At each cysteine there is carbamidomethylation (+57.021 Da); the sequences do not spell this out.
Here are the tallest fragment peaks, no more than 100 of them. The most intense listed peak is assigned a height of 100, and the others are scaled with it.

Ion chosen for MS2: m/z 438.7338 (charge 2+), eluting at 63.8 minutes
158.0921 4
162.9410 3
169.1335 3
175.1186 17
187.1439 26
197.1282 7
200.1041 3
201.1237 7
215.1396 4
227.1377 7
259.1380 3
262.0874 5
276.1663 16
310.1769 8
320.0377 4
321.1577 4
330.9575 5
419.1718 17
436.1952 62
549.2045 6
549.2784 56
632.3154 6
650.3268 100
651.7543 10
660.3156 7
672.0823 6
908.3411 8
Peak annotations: y1 +R (175.1186), y2 +T (276.1663), y3 +C (436.1952), y4 +I (549.2784), y5 +T (650.3268), b2 +(ac)-AL (227.1377), y1-NH3 (158.0921), y2-NH3 (259.1380), y3-NH3 (419.1718), y5-H2O (632.3154), b3-H2O (310.1769), internal LT-CO (187.1439), internal LT-H2O (197.1282), internal LT (215.1396)
Proposed peptide: (ac)-ALTICTR
Assignment confidence: 99%
Modified residues: acetylation on the N-terminus
Formula: C36H65N11O12S
Calculated mass: 875.4535 Da
Precursor error: -0.5 ppm
Matched intensity: 83%
Backbone bonds with an ion: 5 of 6
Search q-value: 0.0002
Observed mass: 875.453 Da
Residues whose order the peaks leave open: A1-L2

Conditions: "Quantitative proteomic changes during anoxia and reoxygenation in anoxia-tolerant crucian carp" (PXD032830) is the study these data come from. Tissue lysis, acetone precipitation, reduction and alkylation, trypsin digestion, ZipTip C18 cleanup; nano-LC on a 50 cm PepMap C18 column with a Q Exactive, data-dependent top-10 HCD, label-free quantification. Sample details: organism: Carassius carassius. Protein cleavage by trypsin. The instrument in this experiment was Q Exactive.